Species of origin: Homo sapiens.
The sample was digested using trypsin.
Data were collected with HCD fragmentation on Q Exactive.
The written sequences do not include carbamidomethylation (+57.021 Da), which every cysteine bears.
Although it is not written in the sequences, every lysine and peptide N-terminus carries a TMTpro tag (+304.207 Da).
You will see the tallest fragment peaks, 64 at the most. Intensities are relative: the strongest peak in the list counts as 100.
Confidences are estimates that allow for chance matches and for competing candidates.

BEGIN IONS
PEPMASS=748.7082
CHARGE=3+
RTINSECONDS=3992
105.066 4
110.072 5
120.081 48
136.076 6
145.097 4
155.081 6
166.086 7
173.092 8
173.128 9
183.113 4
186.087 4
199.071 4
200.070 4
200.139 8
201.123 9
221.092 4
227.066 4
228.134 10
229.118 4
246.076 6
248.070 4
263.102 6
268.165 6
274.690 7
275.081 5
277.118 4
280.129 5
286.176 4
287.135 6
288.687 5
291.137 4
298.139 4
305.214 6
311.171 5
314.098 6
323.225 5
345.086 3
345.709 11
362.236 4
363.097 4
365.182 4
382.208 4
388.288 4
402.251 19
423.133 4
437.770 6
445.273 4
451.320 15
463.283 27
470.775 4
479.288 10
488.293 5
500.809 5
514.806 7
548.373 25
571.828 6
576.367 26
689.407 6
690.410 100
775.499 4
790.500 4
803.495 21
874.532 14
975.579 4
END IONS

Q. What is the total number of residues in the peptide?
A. It contains 18 residues.

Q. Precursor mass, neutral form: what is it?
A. The value is 2243.103 Da, the product of (m/z − 1.00728) and 3.

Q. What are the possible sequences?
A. GTINLATANITVEDSCNF
Probability: 99%

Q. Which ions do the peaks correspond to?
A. {"120.081": "imm F", "145.097": "int. AT-28", "155.081": "int. AT-18", "166.086": "y1", "173.092": "int. AT", "173.128": "int. TV-28", "183.113": "int. TV-18", "186.087": "int. AN", "200.139": "int. IN-28", "201.123": "int. TV", "228.134": "int. IN", "229.118": "int. VE", "248.070": "int. SC", "263.102": "y2-17", "268.165": "int. LAT-18", "275.081": "int. CN", "280.129": "y2", "286.176": "int. LAT", "287.135": "int. TAN", "305.214": "intact tag", "345.086": "int. DSC-18", "362.236": "b1", "363.097": "int. DSC", "423.133": "y3-17", "445.273": "b2-18", "463.283": "b2", "548.373": "a3", "576.367": "b3", "690.410": "b4", "775.499": "a5", "803.495": "b5", "874.532": "b6", "975.579": "b7"}